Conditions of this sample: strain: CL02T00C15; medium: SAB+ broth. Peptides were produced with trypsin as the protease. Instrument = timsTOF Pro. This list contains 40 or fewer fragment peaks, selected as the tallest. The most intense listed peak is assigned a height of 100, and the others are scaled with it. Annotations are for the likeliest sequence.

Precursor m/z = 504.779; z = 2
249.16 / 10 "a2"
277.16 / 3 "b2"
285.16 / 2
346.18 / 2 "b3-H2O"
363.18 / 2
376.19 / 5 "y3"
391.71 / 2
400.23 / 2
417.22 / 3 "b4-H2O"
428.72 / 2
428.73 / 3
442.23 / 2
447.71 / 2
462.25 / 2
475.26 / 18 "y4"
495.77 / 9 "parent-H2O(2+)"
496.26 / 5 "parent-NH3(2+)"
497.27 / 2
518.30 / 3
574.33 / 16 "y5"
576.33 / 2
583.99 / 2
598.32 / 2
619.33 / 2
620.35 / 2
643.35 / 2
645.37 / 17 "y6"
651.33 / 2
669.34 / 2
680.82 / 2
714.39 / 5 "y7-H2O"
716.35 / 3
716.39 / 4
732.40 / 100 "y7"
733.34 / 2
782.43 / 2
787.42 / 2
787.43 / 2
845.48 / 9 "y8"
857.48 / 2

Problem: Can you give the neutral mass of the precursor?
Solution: In daltons, 1007.543, from (m/z − 1.00728) × 2.

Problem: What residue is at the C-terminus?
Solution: Arginine, written R.

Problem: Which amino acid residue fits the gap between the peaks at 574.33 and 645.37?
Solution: It works out to 71.04, which fits alanine (A) (residue mass 71.04).

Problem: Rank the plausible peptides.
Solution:
1. YLSAVVNSR (confident, 99%)

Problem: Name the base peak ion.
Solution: m/z 732.40 corresponds to y7, i.e. the last 7 residues (SAVVNSR), charge 1+.

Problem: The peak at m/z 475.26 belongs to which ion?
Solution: mz=475.26; ion=y4; description=the last 4 residues (VNSR), charge 1+

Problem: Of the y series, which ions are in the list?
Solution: y3, y4, y5, y6, y7 and y8.

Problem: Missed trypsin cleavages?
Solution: None.